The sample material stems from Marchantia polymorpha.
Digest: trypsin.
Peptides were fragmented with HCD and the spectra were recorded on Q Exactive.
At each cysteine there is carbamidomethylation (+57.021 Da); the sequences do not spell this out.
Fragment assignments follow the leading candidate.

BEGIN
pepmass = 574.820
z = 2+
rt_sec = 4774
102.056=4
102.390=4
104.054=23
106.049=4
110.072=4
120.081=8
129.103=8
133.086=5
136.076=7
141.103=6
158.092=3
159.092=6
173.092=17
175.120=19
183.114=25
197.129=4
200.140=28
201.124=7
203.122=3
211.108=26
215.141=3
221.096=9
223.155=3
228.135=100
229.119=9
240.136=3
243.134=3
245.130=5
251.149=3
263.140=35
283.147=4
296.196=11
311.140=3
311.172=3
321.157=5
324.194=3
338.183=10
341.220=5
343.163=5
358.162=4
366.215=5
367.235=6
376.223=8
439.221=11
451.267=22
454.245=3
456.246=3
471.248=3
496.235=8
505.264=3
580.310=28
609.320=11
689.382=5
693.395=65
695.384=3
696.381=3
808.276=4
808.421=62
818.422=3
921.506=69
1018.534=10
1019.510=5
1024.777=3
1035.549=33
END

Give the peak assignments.
mz,ion
175.12,y(1) +R
338.18,y(2) +Y
451.27,y(3) +L
580.31,y(4) +E
693.40,y(5) +L
808.42,y(6) +D
921.51,y(7) +L
1035.55,y(8) +N
228.14,b(2) +IN
341.22,b(3) +L
456.25,b(4) +D
158.09,y(1)-NH3
321.16,y(2)-NH3
211.11,b(2)-NH3
324.19,b(3)-NH3
439.22,b(4)-NH3
200.14,a(2)
201.12,internal LD-CO
215.14,internal LE-CO
229.12,internal LD
243.13,internal LE
343.16,internal NLD
358.16,internal DLE
471.25,internal LDLE
102.06,imm(E)
136.08,imm(Y)

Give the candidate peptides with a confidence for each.
INLDLELYR
Posterior probability: 99%

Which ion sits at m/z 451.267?
At m/z 451.267 the ion is y(3), which denotes the last 3 residues (LYR), charge 1+.